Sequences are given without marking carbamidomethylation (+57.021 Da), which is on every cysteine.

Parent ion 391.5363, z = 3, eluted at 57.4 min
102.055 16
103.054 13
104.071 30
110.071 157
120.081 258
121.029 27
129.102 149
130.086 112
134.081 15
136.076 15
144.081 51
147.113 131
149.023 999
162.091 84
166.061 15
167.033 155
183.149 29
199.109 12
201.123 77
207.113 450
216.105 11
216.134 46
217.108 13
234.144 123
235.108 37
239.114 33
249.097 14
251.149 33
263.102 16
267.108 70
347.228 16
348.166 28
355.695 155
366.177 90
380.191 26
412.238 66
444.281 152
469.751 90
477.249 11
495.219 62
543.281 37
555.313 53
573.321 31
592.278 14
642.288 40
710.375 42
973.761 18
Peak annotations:
a2: 207.113
immonium F: 120.081
immonium H: 110.071
y6^2+: 355.695
y4: 444.281
y1-H2O: 129.102
y1: 147.113
y2: 234.144
y1-NH3: 130.086
y8^2+: 469.751
DLH internal: 366.177
LS internal: 201.123
HE internal: 267.108
y7^2+: 412.238
DLHE internal: 495.219
y5-H2O: 555.313
y2-H2O: 216.134
y6: 710.375
b2: 235.108
y9^2+: 543.281
HE-CO internal: 239.114
LH internal: 251.149
y5: 573.321
LHE internal: 380.191
immonium E: 102.055
FD internal: 263.102
y3: 347.228
HE-H2O internal: 249.097
LHEP internal: 477.249
Top candidate: SFDLHEPLSK [near certain]
PTMs: none | Molecular formula: C53H81N13O17 | Precursor error: -0.2 ppm | Matched intensity: 62% | Backbone bonds with an ion: 9 of 9 | Protein: Endosomal/lysosomal proton channel TMEM175 (TMEM175, Q9BSA9) | Species: Homo sapiens | Neutral mass: 1171.587 Da

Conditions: Sampled organism(s): Homo sapiens. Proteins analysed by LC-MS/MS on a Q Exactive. The method of fragmentation was HCD.